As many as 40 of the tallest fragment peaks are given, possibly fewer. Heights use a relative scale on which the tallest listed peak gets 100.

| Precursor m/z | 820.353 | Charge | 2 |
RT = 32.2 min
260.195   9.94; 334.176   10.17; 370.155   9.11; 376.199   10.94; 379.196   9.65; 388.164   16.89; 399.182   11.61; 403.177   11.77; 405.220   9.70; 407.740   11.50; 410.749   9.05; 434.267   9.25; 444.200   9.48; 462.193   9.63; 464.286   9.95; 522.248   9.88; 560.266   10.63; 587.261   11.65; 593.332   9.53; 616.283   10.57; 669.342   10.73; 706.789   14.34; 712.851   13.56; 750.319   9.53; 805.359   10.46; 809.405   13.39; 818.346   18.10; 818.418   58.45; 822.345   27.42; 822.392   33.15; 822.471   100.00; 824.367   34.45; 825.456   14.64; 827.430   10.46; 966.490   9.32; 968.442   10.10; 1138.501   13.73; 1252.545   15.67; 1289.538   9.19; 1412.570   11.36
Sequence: NLC[Carbamidomethyl]NDGDNGSEGFIK
Confidence: 90%
Mods: carbamidomethylation on C3; Formula: C66H102N20O27S; Calculated monoisotopic mass: 1638.6944 Da; Share of listed intensity explained: 17%; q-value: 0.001; Observed mass: 1638.691 Da; Residues whose order the peaks leave open: N1-L2, D5-S10, G12-F13, I14-K15
Annotated peaks: 260.195 [y2], 370.155 [b3-H2O], 388.164 [b3], 464.286 [y4], 593.332 [y5], 706.789 [y13++], 1138.501 [y11], 1252.545 [y12], 1412.570 [y13]

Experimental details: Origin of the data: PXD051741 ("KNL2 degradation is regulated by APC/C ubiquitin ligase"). Derived from Arabidopsis thaliana. Cleaved with trypsin. Which instrument? maXis.